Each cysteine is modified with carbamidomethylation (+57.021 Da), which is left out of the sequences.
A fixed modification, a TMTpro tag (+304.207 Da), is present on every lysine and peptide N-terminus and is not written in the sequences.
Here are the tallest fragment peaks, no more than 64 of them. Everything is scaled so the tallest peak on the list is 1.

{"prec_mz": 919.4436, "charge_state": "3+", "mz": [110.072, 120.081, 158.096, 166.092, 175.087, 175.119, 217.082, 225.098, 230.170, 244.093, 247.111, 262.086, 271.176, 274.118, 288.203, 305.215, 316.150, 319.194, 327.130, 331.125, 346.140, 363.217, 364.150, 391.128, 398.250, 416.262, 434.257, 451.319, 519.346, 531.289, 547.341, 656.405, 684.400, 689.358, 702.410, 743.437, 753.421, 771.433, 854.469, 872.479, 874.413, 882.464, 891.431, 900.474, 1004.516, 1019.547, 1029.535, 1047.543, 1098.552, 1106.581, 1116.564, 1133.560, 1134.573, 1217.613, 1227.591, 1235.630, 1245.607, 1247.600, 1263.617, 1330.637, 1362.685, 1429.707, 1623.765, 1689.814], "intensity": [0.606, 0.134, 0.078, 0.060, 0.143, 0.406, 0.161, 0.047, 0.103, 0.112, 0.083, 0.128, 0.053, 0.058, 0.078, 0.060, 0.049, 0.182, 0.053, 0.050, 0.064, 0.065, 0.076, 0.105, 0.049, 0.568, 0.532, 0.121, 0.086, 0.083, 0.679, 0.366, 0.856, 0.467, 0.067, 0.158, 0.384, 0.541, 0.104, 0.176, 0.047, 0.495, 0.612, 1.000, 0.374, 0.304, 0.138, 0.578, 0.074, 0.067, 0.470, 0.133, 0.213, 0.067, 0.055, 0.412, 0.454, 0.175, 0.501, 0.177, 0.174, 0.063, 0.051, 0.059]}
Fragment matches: 175.119 y1 +R, 288.203 y2 +I, 416.262 y3 +Q, 531.289 y4 +D, 689.358 y6 +AS, 891.431 y7 +W(ox), 1004.516 y8 +I, 1133.560 y9 +E, 1247.600 y10 +N, 434.257 b1 +E, 547.341 b2 +L, 684.400 b3 +H, 771.433 b4 +S, 900.474 b5 +E, 1047.543 b6 +F, 1134.573 b7 +S, 1263.617 b8 +E, 1362.685 b9 +V, 1623.765 b11 +M(ox)N, 271.176 y2-NH3, 398.250 y3-H2O, 874.413 y7-NH3, 1330.637 y11-CH4SO, 1429.707 y12-CH4SO, 753.421 b4-H2O, 882.464 b5-H2O, 1029.535 b6-H2O, 1116.564 b7-H2O, 1245.607 b8-H2O, 519.346 a2, 656.405 a3, 743.437 a4, 872.479 a5, 1019.547 a6, 1106.581 a7, 1235.630 a8, 217.082 SE internal, 225.098 HS internal, 244.093 NE internal, 247.111 VM(ox) internal, 262.086 M(ox)N internal, 274.118 W(ox)A internal, 316.150 SEV internal, 331.125 SDQ internal, 346.140 SEF-H2O internal, 364.150 SEF internal, 391.128 M(ox)NE internal, 110.072 immonium H, 120.081 immonium F, 305.215 tag ion
ID: ELHSEFSEVM(ox)NEIW(ox)ASDQIR (confidence 0.90)
Elemental formula: C113[13C]7H183N29[15N]2O41S
Calculated monoisotopic mass: 2755.3084 Da
Cleavages seen: 18 of 19
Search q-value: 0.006
Taxon: Homo sapiens
Observed mass: 2755.309 Da
Order not fixed by the main ion series: A15-S16

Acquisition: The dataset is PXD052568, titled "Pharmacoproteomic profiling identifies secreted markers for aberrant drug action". Source species: Homo sapiens. The sample: strain: HepaRG. Digestion of the proteins employed trypsin.